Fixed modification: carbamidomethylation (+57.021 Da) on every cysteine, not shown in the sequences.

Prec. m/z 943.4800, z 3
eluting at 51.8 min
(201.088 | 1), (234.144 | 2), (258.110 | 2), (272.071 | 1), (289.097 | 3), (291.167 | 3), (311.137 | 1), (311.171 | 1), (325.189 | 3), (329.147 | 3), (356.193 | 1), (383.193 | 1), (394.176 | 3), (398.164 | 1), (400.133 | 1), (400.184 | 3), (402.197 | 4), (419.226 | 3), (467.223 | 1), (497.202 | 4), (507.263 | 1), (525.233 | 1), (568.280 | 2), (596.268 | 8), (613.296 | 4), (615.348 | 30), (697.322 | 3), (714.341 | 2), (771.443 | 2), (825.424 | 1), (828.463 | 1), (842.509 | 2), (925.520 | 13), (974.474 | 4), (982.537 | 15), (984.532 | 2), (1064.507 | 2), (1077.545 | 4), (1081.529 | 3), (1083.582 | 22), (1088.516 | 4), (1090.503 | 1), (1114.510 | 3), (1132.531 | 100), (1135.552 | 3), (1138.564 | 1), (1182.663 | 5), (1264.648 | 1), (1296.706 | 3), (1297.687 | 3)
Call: VEFDVVEGEKGAEAANVTGPGGVPVQGSK selected as M+1
Conf.: 90%
Chemical formula: C122H195N33O44
Intensity explained: 39%
Cleavages seen: 11 of 28
Protein match: Y-box-binding protein 1 (YBX1, P67809)
Species: Homo sapiens
Measured neutral mass: 2827.418 Da (M+1 peak)
Order taken from the database: V1-A15, G22-V23, P24-V25, S28-K29
Peak labels:
615.348 → y6
1083.582 → y12
982.537 → y11
925.520 → y10
1182.663 → y13
402.197 → y4-NH3
329.147 → internal GAEA
291.167 → y3
419.226 → y4
1296.706 → y14
325.189 → internal PVQ
771.443 → y8
258.110 → internal GAE
234.144 → y2
201.088 → internal AE
356.193 → internal AANV
828.463 → y9
311.171 → internal PGGV

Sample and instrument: The sample analysed here came from Homo sapiens. Sample details: material: colon mucosa biopsy (sigmoid); clinical group: healthy control; method: nanoLC C18, Q Exactive Plus, positive DDA, label-free. The experiment used HCD for fragmentation.